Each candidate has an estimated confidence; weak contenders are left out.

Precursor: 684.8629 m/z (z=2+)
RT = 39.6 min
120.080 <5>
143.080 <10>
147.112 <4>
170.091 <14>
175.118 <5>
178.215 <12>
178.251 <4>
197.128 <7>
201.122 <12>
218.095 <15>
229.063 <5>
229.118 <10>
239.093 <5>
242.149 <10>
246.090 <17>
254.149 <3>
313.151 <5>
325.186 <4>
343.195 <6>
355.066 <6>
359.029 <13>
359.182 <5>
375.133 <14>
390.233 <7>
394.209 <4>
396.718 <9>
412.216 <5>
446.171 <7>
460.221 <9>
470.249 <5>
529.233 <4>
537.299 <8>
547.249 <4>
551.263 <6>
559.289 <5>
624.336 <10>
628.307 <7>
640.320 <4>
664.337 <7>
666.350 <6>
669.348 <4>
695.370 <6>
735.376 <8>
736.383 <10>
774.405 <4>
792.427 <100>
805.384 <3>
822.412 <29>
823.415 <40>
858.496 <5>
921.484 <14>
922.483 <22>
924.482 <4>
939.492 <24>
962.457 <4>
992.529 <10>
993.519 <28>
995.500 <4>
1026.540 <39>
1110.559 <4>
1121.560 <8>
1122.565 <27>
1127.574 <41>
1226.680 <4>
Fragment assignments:
147.112: y1 +K
390.233: y4 +GSV
537.299: y5 +F
624.336: y6 +S
695.370: y7 +A
792.427: y8 +P
396.718: y8++
939.492: y9 +F
470.249: y9++
1026.540: y10 +S
1127.574: y11 +T
143.080: b2 +AA
242.149: b3 +V
343.195: b4 +T
774.405: y8-H2O
921.484: y9-H2O
922.483: y9-NH3
1110.559: y11-NH3
325.186: b4-H2O
412.216: b5-H2O
559.289: b6-H2O
201.122: int VT
547.249: int PASFGS
120.080: imm F
Peptide candidates:
1. AAVTSFPASFGSVK 0.99
Modified residues: none
Error: +2.0 ppm
Share of listed intensity explained: 48%
Backbone bonds with an ion: 10 of 13
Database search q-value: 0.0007

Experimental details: The sample originates from Pyropia haitanensis. Sample details: material: thalli; treatment: desiccation to 5% relative water content. Proteins were proteolysed with trypsin. Precursors were fragmented using HCD; instrument: Orbitrap Fusion Lumos.